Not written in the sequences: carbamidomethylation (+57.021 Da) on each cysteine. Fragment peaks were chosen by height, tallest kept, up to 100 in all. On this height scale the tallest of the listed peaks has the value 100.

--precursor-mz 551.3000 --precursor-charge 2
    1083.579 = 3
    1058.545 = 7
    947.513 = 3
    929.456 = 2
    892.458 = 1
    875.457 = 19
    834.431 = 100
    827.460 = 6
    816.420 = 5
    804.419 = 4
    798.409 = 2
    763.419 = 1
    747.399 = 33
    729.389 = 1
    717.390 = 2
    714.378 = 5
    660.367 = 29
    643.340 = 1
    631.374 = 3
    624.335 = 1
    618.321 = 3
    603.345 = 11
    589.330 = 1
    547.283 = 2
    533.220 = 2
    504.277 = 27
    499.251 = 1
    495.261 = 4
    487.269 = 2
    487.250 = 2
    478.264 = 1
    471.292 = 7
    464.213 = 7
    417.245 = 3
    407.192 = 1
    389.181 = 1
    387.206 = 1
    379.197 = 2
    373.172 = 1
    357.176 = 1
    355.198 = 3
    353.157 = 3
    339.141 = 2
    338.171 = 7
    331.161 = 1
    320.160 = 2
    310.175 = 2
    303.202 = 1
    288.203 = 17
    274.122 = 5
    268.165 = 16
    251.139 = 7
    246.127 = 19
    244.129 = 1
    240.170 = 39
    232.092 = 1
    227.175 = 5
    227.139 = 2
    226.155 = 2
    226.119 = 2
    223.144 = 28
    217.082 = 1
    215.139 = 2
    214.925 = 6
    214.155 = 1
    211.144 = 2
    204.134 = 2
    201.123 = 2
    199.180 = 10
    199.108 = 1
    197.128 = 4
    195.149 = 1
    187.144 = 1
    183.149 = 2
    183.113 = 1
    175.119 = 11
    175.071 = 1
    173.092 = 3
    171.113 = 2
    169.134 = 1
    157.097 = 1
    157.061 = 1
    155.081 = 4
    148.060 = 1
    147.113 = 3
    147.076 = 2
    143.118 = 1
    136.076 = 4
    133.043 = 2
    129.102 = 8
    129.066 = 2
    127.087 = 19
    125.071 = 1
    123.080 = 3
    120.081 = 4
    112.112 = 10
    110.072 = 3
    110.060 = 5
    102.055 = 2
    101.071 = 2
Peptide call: [Delta:H(2)C(2)]-QLSSGVSEIR [90%]
Mods: an acetaldehyde adduct on the N-terminus
Matched intensity: 61%
Backbone bonds with an ion: 9 of 9
Order not fixed by the main ion series: none
Peak labels: y8 = 834.43, a2 = 240.17, y7 = 747.40, y6 = 660.37, y4 = 504.28, a1 = 127.09, y2 = 288.20, b2 = 268.17, y1 = 175.12, y5 = 603.35, GV-CO internal = 129.10, b2-NH3 = 251.14, b3-NH3 = 338.17, y8-H2O = 816.42, b1 = 155.08, y9 = 947.51, y3 = 417.25, b3 = 355.20, LS internal = 201.12, imm Q = 101.07, imm E = 102.06, SGV-H2O internal = 226.12, SS-CO internal = 147.08, y4-NH3 = 487.25, SS internal = 175.07, SGV internal = 244.13, SSGV internal = 331.16, SSG internal = 232.09, GV internal = 157.10, y6-NH3 = 643.34, y7-H2O = 729.39, LS-H2O internal = 183.11, GVSE internal = 373.17, b5 = 499.25, SS-H2O internal = 157.06, SE internal = 217.08

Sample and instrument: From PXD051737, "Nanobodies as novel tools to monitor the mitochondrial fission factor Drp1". Sample species: Homo sapiens. Conditions of this sample: strain: U2OS; material: cell lysate pull-down (bound fraction); extract: nanotrap immunoprecipitation. The digestion used trypsin. Acquired on Q Exactive HF. Multiply charged fragments may be listed at their singly charged m/z, since the data were charge-deconvoluted.